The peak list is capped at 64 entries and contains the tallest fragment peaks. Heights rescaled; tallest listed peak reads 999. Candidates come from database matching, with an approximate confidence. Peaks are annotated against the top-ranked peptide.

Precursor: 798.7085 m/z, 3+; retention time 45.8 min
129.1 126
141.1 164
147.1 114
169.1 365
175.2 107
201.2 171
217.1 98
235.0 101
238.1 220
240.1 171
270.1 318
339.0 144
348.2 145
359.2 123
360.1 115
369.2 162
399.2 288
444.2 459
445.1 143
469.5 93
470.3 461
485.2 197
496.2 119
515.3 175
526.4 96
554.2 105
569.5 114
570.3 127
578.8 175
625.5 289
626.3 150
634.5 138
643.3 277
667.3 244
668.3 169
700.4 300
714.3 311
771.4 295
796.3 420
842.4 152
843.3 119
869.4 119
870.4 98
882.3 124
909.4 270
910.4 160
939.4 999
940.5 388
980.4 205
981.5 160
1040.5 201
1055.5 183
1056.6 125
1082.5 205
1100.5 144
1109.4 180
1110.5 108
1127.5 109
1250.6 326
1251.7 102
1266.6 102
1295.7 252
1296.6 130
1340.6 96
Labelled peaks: y1 175.2, y5 667.3, y6 796.3, y7 909.4, y8 980.4, y9 1109.4, b3 399.2, b4 496.2, b7 869.4, b9 1055.5, b10++ 578.8, b11++ 643.3, b8-NH3 939.4, b11-H2O++ 634.5, a1 129.1, y7 M+1 910.4, b8-NH3 M+1 940.5, y8 M+1 981.5, b9 M+1 1056.6
Best match: REIPEDESVTEEAIENYNTR
Assignment confidence: 99%
Could also be: none close
Theoretical neutral mass: 2393.0983 Da | Mass error: +2.3 ppm | Cleavages seen: 11 of 19 | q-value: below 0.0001 | From protein: N-acetylneuraminate-9-phosphate synthase (nans.S, Q6IRP2) | Position in protein: 337-356 | Organism: Xenopus laevis | Precursor neutral mass: 2393.104 Da | Order taken from the database: R1-I3, E5-E7, S8-V9, N16-T19

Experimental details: Organism: Xenopus laevis. For digestion, trypsin was used. Recorded with HCD fragmentation (instrument: Orbitrap Fusion). MS2 resolution: low (0.5 m/z tolerance).